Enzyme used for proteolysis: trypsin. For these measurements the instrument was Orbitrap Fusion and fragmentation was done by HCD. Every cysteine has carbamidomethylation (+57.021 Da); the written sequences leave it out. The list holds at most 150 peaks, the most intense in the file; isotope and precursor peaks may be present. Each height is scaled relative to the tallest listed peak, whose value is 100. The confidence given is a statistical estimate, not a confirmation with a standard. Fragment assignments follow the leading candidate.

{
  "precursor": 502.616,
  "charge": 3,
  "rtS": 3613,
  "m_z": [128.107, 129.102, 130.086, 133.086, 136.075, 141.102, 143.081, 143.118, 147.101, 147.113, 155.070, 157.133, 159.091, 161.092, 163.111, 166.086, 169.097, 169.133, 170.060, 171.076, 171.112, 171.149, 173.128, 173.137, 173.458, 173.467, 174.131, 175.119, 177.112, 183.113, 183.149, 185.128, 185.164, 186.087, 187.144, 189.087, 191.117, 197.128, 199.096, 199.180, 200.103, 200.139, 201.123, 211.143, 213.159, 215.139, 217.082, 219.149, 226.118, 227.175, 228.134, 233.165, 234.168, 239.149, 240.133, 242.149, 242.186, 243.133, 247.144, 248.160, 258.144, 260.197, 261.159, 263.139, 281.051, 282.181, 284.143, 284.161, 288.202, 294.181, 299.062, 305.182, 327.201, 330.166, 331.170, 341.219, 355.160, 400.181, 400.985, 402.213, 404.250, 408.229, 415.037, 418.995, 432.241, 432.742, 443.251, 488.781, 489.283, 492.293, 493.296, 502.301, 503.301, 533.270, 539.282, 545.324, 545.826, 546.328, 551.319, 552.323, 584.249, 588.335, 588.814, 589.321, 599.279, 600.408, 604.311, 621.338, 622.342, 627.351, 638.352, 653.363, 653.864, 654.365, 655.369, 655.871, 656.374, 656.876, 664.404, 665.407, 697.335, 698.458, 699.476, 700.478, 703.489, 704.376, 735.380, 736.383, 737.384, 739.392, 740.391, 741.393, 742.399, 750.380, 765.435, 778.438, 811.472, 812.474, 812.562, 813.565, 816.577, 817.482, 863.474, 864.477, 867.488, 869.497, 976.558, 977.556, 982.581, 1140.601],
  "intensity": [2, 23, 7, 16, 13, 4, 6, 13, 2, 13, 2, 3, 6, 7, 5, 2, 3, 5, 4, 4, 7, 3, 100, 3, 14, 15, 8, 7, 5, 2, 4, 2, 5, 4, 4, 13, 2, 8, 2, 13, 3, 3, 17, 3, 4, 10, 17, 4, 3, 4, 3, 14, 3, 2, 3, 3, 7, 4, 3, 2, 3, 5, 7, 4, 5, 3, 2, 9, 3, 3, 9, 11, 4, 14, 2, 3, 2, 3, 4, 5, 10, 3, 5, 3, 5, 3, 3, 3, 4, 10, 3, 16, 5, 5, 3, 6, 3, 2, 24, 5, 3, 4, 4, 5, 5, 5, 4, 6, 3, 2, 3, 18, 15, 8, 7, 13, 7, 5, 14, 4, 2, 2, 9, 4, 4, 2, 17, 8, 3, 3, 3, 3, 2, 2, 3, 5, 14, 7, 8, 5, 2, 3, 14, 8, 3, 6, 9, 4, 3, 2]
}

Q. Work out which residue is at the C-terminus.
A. The residue is arginine (R).

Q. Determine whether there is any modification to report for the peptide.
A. None.

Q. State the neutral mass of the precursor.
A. That works out to 1504.826 Da: (m/z − 1.00728) × 3.

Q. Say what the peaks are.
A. 173.13 -> a2, 175.12 -> y1, 183.11 -> b2-H2O, 201.12 -> b2, 288.20 -> y2, 330.17 -> int(LSE), 331.17 -> int(LSE) isotope, 432.24 -> y7^2+, 432.74 -> y7^2+ isotope, 443.25 -> b8^2+, 488.78 -> y8^2+, 489.28 -> y8^2+ isotope, 492.29 -> y4, 493.30 -> y4 isotope, 545.32 -> y9^2+, 545.83 -> y9^2+ isotope, 546.33 -> y9^2+ 2nd isotope, 604.31 -> y5-NH3, 621.34 -> y5, 622.34 -> y5 isotope, 653.36 -> y11^2+, 653.86 -> y11^2+ isotope, 654.37 -> y11^2+ 2nd isotope, 735.38 -> y6, 736.38 -> y6 isotope, 737.38 -> y6 2nd isotope, 863.47 -> y7, 864.48 -> y7 isotope, 867.49 -> b8-H2O, 976.56 -> y8, 977.56 -> y8 isotope

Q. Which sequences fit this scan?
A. SLSEILKNEGFIR
Estimated confidence: confident, 99%

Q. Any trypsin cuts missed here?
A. Missed after K7; count 1.

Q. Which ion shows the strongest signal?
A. The annotation at m/z 173.128 is a2, which stands for the first 2 residues (SL), charge 1+, minus CO.

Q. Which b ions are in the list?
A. b2 and b8.